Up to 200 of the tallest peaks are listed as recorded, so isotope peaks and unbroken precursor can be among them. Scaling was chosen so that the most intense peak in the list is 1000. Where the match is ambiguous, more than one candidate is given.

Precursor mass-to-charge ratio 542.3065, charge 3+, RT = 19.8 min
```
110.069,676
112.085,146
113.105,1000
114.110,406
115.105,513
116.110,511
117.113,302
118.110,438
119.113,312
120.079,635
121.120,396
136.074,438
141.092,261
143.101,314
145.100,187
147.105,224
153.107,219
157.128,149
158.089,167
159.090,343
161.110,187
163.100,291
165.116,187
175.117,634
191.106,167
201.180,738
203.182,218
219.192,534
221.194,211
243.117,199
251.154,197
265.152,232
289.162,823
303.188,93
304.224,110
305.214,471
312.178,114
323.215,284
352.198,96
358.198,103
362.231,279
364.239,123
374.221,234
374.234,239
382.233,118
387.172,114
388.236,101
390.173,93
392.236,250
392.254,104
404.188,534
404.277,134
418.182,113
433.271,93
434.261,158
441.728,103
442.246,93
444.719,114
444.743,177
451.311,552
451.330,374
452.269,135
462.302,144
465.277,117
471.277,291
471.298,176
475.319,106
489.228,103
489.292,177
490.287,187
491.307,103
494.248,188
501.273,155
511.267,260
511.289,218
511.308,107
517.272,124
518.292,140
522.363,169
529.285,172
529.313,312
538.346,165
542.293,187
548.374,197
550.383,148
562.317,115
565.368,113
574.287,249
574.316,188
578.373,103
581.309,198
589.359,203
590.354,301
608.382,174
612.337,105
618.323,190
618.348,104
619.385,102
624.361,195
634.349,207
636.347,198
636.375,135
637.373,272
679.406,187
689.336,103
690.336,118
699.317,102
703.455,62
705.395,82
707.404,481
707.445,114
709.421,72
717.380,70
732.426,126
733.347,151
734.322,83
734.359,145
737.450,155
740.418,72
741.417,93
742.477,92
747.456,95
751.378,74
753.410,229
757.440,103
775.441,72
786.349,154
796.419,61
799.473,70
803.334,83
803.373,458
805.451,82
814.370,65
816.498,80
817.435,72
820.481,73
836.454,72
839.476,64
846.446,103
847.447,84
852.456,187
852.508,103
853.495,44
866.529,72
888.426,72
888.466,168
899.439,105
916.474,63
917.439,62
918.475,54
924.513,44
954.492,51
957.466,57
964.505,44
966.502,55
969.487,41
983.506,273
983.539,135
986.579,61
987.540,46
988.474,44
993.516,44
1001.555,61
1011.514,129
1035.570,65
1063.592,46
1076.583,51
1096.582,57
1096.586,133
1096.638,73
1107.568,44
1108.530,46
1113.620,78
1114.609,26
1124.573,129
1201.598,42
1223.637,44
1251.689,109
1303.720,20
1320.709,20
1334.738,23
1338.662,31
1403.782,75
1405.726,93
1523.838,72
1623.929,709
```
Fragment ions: y_1 +R (175.12), y_3 +AQ (374.22), y_4 +H (511.27), y_5 +L (624.36), y_6 +L (737.45), y_7 +D (852.46), y_8 +M (983.51), y_9 +L (1096.59), b_2 +[+304.2054]-SH (529.31), b_2++ (265.15), b_5 +LMD (888.47), b_6 +L (1001.56), b_6++ (501.27), b_7 +L (1114.61), b_8 +H (1251.69), y_1-NH3 (158.09), y_4-NH3 (494.25), b_2-H2O (511.29), b_6-H2O (983.54), b_10-NH3++ (717.38), imm(H) (110.07), whole tag (305.21), reporter ion (113.11), reporter ion (114.11), reporter ion (115.11), reporter ion (116.11), reporter ion (117.11), reporter ion (118.11), reporter ion (119.11), reporter ion (121.12)
Leading candidate: [+304.2054]-SHLMDLLHAQR
How sure: 99%
Monoisotopic mass: 1623.8822 Da
Bond coverage: 8 of 10
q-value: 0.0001
Measured neutral mass: 1623.898 Da
Residues whose order the peaks leave open: S1-H2, A9-Q10

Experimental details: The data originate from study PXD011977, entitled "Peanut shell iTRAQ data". Sampled organism(s): Arachis hypogaea. Conditions of this sample: run type: fraction series; material: shell; extract: high-pH reversed-phase peptide fraction; itraq channels: mixed treatment conditions. Proteolytic enzyme: trypsin. Instrument = TripleTOF 5600.